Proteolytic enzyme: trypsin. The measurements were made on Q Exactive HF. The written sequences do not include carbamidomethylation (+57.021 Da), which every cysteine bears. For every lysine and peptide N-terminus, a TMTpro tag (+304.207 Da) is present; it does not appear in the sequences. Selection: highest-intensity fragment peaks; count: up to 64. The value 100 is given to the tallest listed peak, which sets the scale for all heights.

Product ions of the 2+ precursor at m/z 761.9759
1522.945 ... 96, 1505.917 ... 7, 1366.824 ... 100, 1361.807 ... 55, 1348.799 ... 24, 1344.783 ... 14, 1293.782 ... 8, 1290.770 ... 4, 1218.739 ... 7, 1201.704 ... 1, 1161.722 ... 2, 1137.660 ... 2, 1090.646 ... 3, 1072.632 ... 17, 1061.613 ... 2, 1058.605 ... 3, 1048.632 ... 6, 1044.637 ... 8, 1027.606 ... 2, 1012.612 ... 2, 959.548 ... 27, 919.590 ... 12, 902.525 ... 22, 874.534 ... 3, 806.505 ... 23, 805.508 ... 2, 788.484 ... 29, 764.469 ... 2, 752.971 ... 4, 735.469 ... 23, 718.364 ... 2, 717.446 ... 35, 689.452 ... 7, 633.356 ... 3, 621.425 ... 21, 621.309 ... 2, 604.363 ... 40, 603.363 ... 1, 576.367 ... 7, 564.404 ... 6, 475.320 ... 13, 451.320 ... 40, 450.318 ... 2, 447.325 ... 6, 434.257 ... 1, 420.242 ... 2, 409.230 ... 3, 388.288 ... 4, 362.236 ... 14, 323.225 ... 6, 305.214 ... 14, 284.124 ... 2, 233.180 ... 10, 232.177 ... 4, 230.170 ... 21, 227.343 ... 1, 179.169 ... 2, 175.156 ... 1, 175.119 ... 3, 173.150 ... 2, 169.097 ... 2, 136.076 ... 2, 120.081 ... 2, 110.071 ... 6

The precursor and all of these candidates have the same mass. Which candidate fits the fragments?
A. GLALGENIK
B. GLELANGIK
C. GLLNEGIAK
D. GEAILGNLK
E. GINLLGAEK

Select B (GLELANGIK). For the b and y ions, the match counts are 8 for A, 16 for B, 6 for C, 8 for D and 6 for E.

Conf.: secure
Marked peaks:
305.214	tag ion
362.236	b(1)
447.325	a(2)
451.320	y(1)
475.320	b(2)
564.404	y(2)
576.367	a(3)
604.363	b(3)
621.425	y(3)
689.452	a(4)
717.446	b(4)
735.469	y(4)
752.971	p-18(2+)
788.484	b(5)
806.505	y(5)
874.534	a(6)
902.525	b(6)
919.590	y(6)
959.548	b(7)
1044.637	a(8)
1048.632	y(7)
1072.632	b(8)
1161.722	y(8)
1522.945	p